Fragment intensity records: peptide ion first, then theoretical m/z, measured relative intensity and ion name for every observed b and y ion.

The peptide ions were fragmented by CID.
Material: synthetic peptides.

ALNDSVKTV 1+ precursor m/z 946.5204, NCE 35
299.171 4 [b3] | 347.229 11 [y3] | 414.198 10 [b4] | 446.297 3 [y4] | 501.230 8 [b5] | 533.329 8 [y5] | 600.299 30 [b6] | 648.356 6 [y6]
728.394 15 [b7] | 762.399 6 [y7] | 829.441 100 [b8] | 875.483 1 [y8]

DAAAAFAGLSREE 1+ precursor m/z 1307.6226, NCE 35
400.183 1 [b5] | 433.204 1 [y3] | 520.236 1 [y4] | 547.251 1 [b6] | 618.288 1 [b7] | 633.320 1 [y5] | 675.310 1 [b8] | 690.342 2 [y6]
761.379 2 [y7] | 788.394 1 [b9] | 875.426 1 [b10] | 908.447 2 [y8] | 979.484 2 [y9] | 1031.527 7 [b11] | 1050.521 2 [y10] | 1121.559 3 [y11]
1160.569 9 [b12] | 1192.596 100 [y12]

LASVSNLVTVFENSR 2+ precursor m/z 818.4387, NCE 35
262.151 2 [y2] | 272.160 4 [b3] | 371.229 3 [b4] | 376.194 8 [y3] | 458.261 7 [b5] | 476.248 1 [y8++] | 505.237 32 [y4] | 572.304 10 [b6]
633.328 13 [y11++] | 652.305 89 [y5] | 682.862 51 [y12++] | 685.388 33 [b7] | 751.373 80 [y6] | 761.897 12 [y14++] | 784.456 35 [b8] | 852.421 100 [y7]
885.504 12 [b9] | 951.489 77 [y8] | 984.572 19 [b10] | 1064.573 23 [y9] | 1131.641 6 [b11] | 1178.616 25 [y10] | 1260.683 3 [b12] | 1265.648 23 [y11]
1364.717 1 [y12] | 1374.726 2 [b13] | 1451.749 2 [y13] | 1461.758 2 [b14]

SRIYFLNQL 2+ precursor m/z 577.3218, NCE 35
244.140 7 [b2] | 260.160 8 [y2] | 334.182 1 [b5++] | 357.224 14 [b3] | 374.203 23 [y3] | 390.724 5 [b6++] | 447.745 8 [b7++] | 487.287 15 [y4]
511.775 100 [b8++] | 520.288 52 [b4] | 634.356 18 [y5] | 667.356 25 [b5] | 780.440 49 [b6] | 797.419 4 [y6] | 894.483 24 [b7] | 910.503 14 [y7]
1022.542 6 [b8] | 1066.604 1 [y8]

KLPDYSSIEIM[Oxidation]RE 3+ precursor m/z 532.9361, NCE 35
170.123 1 [b3++] | 226.102 1 [y3++] | 242.186 4 [b2] | 282.644 16 [y4++] | 304.162 20 [y2] | 309.168 1 [b5++] | 339.239 1 [b3] | 347.165 14 [y5++]
352.684 3 [b6++] | 396.200 3 [b7++] | 403.707 23 [y6++] | 447.223 12 [y7++] | 451.197 50 [y3] | 452.742 32 [b8++] | 454.266 4 [b4] | 490.740 5 [y8++]
517.264 63 [b9++] | 564.281 78 [y4] | 572.271 2 [y9++] | 573.806 25 [b10++] | 617.329 7 [b5] | 647.323 15 [b11++] | 678.311 12 [y11++] | 693.324 100 [y5]
704.361 9 [b6] | 725.374 48 [b12++] | 734.853 3 [y12++] | 791.393 30 [b7] | 806.408 7 [y6] | 893.440 3 [y7] | 904.477 21 [b8] | 980.472 1 [y8]
1033.520 13 [b9] | 1146.604 1 [b10]

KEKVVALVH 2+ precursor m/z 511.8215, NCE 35
156.077 39 [y1] | 220.137 1 [y4++] | 243.158 1 [b4++] | 255.145 15 [y2] | 258.145 6 [b2] | 292.692 1 [b5++] | 319.205 1 [y6++] | 328.211 1 [b6++]
368.229 8 [y3] | 383.253 7 [y7++] | 384.753 3 [b7++] | 386.240 8 [b3] | 434.287 5 [b8++] | 439.266 32 [y4] | 447.774 11 [y8++] | 485.308 11 [b4]
538.335 20 [y5] | 584.377 11 [b5] | 637.403 21 [y6] | 655.414 7 [b6] | 765.498 28 [y7] | 768.498 20 [b7] | 867.566 100 [b8] | 894.541 31 [y8]

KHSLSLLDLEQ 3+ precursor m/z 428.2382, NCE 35
147.076 24 [y1] | 177.100 1 [b3++] | 233.642 1 [b4++] | 266.161 1 [b2] | 276.119 2 [y2] | 277.158 1 [b5++] | 333.700 1 [b6++] | 353.193 1 [b3]
389.203 1 [y3] | 390.242 4 [b7++] | 447.756 6 [b8++] | 466.277 1 [b4] | 504.230 33 [y4] | 504.298 33 [b9++] | 553.309 1 [b5] | 568.819 100 [b10++]
577.806 8 [y10++] | 617.314 1 [y5] | 666.393 1 [b6] | 730.398 1 [y6] | 779.477 1 [b7] | 817.430 1 [y7] | 894.504 1 [b8] | 1007.588 1 [b9]

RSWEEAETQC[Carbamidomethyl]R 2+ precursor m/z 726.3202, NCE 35
244.140 6 [b2] | 335.150 6 [y2] | 380.175 1 [b6++] | 430.220 8 [b3] | 447.193 2 [y7++] | 463.208 5 [y3] | 495.220 3 [b8++] | 559.249 51 [b9++]
559.262 51 [b4] | 564.256 85 [y4] | 639.264 5 [b10++] | 648.270 1 [y10++] | 688.305 68 [b5] | 693.298 14 [y5] | 759.342 21 [b6] | 764.336 65 [y6]
888.385 100 [b7] | 893.378 66 [y7] | 989.432 20 [b8] | 1022.421 12 [y8] | 1117.491 29 [b9] | 1208.500 20 [y9] | 1277.521 26 [b10] | 1295.532 41 [y10]

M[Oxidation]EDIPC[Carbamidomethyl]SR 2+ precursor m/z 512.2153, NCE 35
175.119 1 [y1] | 260.121 4 [y4++] | 262.151 3 [y2] | 277.085 11 [b2] | 316.663 1 [y5++] | 374.176 3 [y6++] | 392.112 26 [b3] | 422.182 3 [y3]
505.196 34 [b4] | 519.234 100 [y4] | 602.249 1 [b5] | 632.318 13 [y5] | 747.345 25 [y6] | 762.280 1 [b6] | 849.312 1 [b7] | 876.388 2 [y7]

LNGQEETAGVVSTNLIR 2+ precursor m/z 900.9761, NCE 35
285.156 1 [b3] | 288.203 3 [y2] | 401.287 3 [y3] | 413.214 3 [b4] | 515.306 9 [y10++] | 515.330 9 [y4] | 542.257 3 [b5] | 616.378 17 [y5]
630.351 1 [y12++] | 671.299 3 [b6] | 703.410 93 [y6] | 758.902 2 [y14++] | 772.347 6 [b7] | 787.413 9 [y15++] | 802.478 100 [y7] | 843.384 15 [b8]
844.434 5 [y16++] | 900.406 1 [b9] | 901.547 1 [y8] | 958.568 86 [y9] | 999.474 25 [b10] | 1029.605 39 [y10] | 1098.543 24 [b11] | 1130.653 34 [y11]
1185.575 3 [b12] | 1259.695 20 [y12] | 1286.622 2 [b13] | 1388.738 14 [y13] | 1400.665 2 [b14] | 1513.749 3 [b15] | 1516.797 1 [y14] | 1573.818 2 [y15]
1626.833 5 [b16]

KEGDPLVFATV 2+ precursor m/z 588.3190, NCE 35
219.134 14 [y2] | 258.145 1 [b2] | 290.171 4 [y3] | 315.166 1 [b3] | 370.203 1 [b7++] | 430.193 11 [b4] | 437.239 21 [y4] | 443.737 2 [b8++]
479.256 17 [b9++] | 527.246 1 [b5] | 529.779 100 [b10++] | 536.308 4 [y5] | 640.330 6 [b6] | 649.392 1 [y6] | 739.398 48 [b7] | 746.445 9 [y7]
861.472 1 [y8] | 886.467 16 [b8] | 918.493 1 [y9] | 957.504 26 [b9] | 1047.536 1 [y10] | 1058.552 4 [b10]

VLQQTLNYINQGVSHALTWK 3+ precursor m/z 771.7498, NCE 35
333.192 1 [y2] | 341.218 9 [b3] | 378.214 1 [y6++] | 421.730 2 [y7++] | 434.240 1 [y3] | 469.277 4 [b4] | 471.264 2 [y8++] | 499.775 2 [y9++]
547.324 1 [y4] | 563.804 1 [y10++] | 570.325 7 [b5] | 618.361 1 [y5] | 620.825 9 [y11++] | 677.367 15 [y12++] | 683.409 10 [b6] | 755.420 2 [y6]
758.899 20 [y13++] | 797.452 1 [b7] | 815.920 58 [y14++] | 842.452 3 [y7] | 848.444 1 [b15++] | 872.462 61 [y15++] | 883.963 1 [b16++] | 922.986 61 [y16++]
941.520 1 [y8] | 960.515 2 [b8] | 987.016 100 [y17++] | 991.029 1 [b18++] | 998.542 2 [y9] | 1073.599 1 [b9] | 1084.068 1 [b19++] | 1126.600 1 [y10]
1187.642 1 [b10] | 1240.643 2 [y11] | 1315.700 1 [b11] | 1353.727 1 [y12] | 1372.722 1 [b12] | 1471.790 1 [b13]

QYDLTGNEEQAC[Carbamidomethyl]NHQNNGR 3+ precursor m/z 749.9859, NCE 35
232.140 1 [y2] | 292.129 2 [b2] | 346.183 1 [y3] | 363.176 2 [y6++] | 407.156 2 [b3] | 420.197 2 [y7++] | 460.226 4 [y4] | 500.212 5 [y8++]
520.240 2 [b4] | 535.731 4 [y9++] | 588.285 6 [y5] | 599.760 9 [y10++] | 621.288 2 [b5] | 664.281 12 [y11++] | 678.309 1 [b6] | 725.344 3 [y6]
728.803 13 [y12++] | 785.824 12 [y13++] | 792.352 1 [b7] | 814.335 100 [y14++] | 830.836 1 [b14++] | 839.387 2 [y7] | 864.859 83 [y15++] | 921.395 17 [b8]
921.401 17 [y16++] | 951.887 1 [b16++] | 978.914 44 [y17++] | 999.417 3 [y8] | 1008.909 1 [b17++] | 1037.419 1 [b18++] | 1050.438 1 [b9] | 1060.446 2 [y18++]
1070.454 2 [y9] | 1178.496 1 [b10] | 1198.513 1 [y10] | 1249.533 1 [b11] | 1327.556 1 [y11] | 1409.564 1 [b12]